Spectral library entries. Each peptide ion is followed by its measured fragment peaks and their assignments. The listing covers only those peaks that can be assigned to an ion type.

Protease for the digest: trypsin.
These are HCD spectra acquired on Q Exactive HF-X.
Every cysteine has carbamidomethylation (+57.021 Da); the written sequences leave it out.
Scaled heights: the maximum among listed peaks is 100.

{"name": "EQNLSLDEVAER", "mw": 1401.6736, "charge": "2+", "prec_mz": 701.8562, "mz_values": [101.073, 102.056, 175.122, 230.117, 240.101, 258.112, 354.145, 372.156, 375.204, 467.231, 474.275, 603.319, 718.346, 831.432, 918.465, 1031.552, 1145.595], "intensity_values": [32, 14, 27, 18, 43, 24, 79, 16, 15, 12, 11, 20, 37, 39, 100, 19, 33], "ann": ["immonium Q", "a1", "y1", "a2", "b2-H2O", "b2", "b3-H2O", "b3", "y3", "b4-H2O", "y4", "y5", "y6", "y7", "y8", "y9", "y10"]}
Confidence: 99%